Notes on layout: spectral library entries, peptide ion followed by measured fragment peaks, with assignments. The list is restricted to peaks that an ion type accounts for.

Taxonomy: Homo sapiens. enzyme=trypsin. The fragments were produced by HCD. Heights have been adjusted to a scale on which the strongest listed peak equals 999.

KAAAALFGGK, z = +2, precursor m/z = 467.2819
[120.082,130] <imm F>
[129.103,999] <y1-H2O>
[130.087,100] <y1-NH3>
[147.114,123] <y1>
[183.114,176] <b2-NH3>
[200.141,146] <b2>
[204.136,94] <y2>
[261.157,239] <y3>
[408.227,303] <y4>
[458.769,407] <precursor-NH3++>
[521.313,105] <y5>
[592.350,194] <y6>
[663.386,251] <y7>
[734.424,854] <y8>
[805.462,919] <y9>
Probability: 99%

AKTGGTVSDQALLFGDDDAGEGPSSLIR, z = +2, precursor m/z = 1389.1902
[175.119,320] <y1>
[315.167,121] <GGTV internal>
[317.146,130] <TGGT internal>
[398.204,138] <b5-NH3>
[488.319,128] <y4>
[498.266,102] <b6-H2O>
[587.354,122] <a7>
[597.335,260] <b7-H2O>
[615.347,181] <b7>
[672.407,186] <y6>
[729.425,610] <y7>
[817.408,340] <b9>
[898.466,91] <y9-NH3>
[915.495,199] <y9>
[945.474,136] <b10>
[986.525,872] <y10>
[988.511,118] <a11>
[999.485,125] <b11-NH3>
[1016.508,125] <b11>
[1101.551,485] <y11>
[1129.585,273] <b12>
[1216.579,489] <y12>
[1225.654,108] <b13-NH3>
[1242.680,175] <b13>
[1331.624,130] <y13>
[1380.683,159] <precursor-NH3++>
[1535.696,999] <y15>
[1648.774,740] <y16>
[1761.879,248] <y17>
[1832.918,226] <y18>
[1943.973,184] <y19-NH3>
[1960.977,114] <y19>
Probability: 98%

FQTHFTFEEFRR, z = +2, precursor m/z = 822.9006
[120.081,468] <imm F>
[175.119,927] <y1>
[239.113,190] <TH internal>
[276.134,330] <b2>
[478.285,212] <y3>
[486.246,163] <a4>
[514.242,236] <b4>
[607.329,182] <y4>
[626.304,175] <y9-NH3++>
[633.315,154] <a5>
[634.811,326] <y9++>
[661.311,166] <b5>
[676.828,180] <y10-NH3++>
[685.334,441] <y10++>
[762.366,147] <b6>
[813.892,420] <precursor-H2O++>
[814.388,999] <precursor-NH3++>
[967.458,393] <y7-NH3>
[984.484,234] <y7>
[1114.531,466] <y8-NH3>
[1131.565,244] <y8>
[1167.518,218] <b9>
[1251.588,132] <y9-NH3>
[1352.648,167] <y10-NH3>
[1470.674,380] <b11>
Probability: 99%

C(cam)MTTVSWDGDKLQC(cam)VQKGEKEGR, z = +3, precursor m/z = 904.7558
[133.043,169] <a1>
[232.140,233] <y2>
[264.083,576] <a2>
[292.078,524] <b2>
[361.183,99] <y3>
[375.114,190] <b3-H2O>
[393.126,445] <b3>
[476.163,384] <b4-H2O>
[489.277,199] <y4>
[494.172,98] <b4>
[675.342,467] <y6>
[780.417,347] <y13++>
[803.436,256] <y7>
[837.931,87] <y14++>
[857.927,106] <y15-NH3++>
[866.442,623] <y15++>
[915.447,95] <y16-NH3++>
[923.956,385] <y16++>
[931.497,333] <y8>
[1016.997,251] <y17++>
[1017.498,342] <y17++ isotope>
[1030.565,151] <y9>
[1052.002,152] <y18-NH3++>
[1060.512,999] <y18++>
[1110.046,263] <y19++>
[1160.568,200] <y20++>
[1190.592,261] <y10>
[1202.081,106] <y21-H2O++>
[1211.094,374] <y21++>
[1301.632,107] <y11-NH3>
[1318.654,306] <y11>
[1431.738,244] <y12>
Probability: 99%